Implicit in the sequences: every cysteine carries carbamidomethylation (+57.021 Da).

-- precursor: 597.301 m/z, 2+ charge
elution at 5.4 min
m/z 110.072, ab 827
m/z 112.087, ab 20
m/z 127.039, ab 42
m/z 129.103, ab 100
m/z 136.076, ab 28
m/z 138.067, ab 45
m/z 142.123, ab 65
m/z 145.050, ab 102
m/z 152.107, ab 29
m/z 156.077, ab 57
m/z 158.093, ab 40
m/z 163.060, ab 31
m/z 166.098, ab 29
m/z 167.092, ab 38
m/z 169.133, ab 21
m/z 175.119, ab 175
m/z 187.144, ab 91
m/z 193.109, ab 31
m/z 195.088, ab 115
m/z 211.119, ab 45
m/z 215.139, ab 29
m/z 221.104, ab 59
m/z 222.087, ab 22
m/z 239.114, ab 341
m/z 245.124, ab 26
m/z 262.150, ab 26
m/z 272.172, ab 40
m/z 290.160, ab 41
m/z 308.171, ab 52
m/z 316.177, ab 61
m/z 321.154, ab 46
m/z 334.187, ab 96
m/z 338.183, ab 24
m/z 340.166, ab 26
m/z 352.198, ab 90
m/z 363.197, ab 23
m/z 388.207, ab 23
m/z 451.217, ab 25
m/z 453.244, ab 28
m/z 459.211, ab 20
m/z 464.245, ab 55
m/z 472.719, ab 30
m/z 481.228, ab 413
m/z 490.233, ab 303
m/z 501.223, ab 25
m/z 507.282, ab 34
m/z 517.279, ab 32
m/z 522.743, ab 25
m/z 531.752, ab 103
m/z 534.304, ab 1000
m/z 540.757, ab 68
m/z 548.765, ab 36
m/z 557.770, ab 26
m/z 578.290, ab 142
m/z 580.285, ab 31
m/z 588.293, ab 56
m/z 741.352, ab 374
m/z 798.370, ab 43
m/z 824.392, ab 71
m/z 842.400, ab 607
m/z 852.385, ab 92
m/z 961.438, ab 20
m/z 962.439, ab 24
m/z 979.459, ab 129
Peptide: LTHTYNTTSR
Certainty: 0.99
Chemical formula: C50H80N16O18
Cleavages seen: 9 of 9
Protein match: Uncharacterized protein (CHLRE_01g015850v5, A8HPK6)
Protein positions: 162-171
Organism: Chlamydomonas reinhardtii
Order not shown by the fragments: none
Labelled peaks:
ion	m/z
Imm-H	110.07
y7	842.40
y8-H2O²⁺	481.23
y6	741.35
int(TH)	239.11
y8²⁺	490.23
y1	175.12
y5	578.29
y8	979.46
y9-H2O²⁺	531.75
b3-H2O	334.19
a2	187.14
b3	352.20
y7-H2O	824.39
y9²⁺	540.76
int(TH-H2O)	221.10
precursor-H2O²⁺	588.29
y4	464.25
int(TH-CO)	211.12
y1-NH3	158.09
b2	215.14
b4	453.24
Imm-Y	136.08
y2-NH3	245.12
y2	262.15
y8-NH3	962.44
y3	363.20
Imm-R-NH3	112.09

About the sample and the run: The sample under study is from Chlamydomonas reinhardtii. Digestion enzyme: trypsin. Fragmentation was carried out by HCD, with Q Exactive HF as the instrument.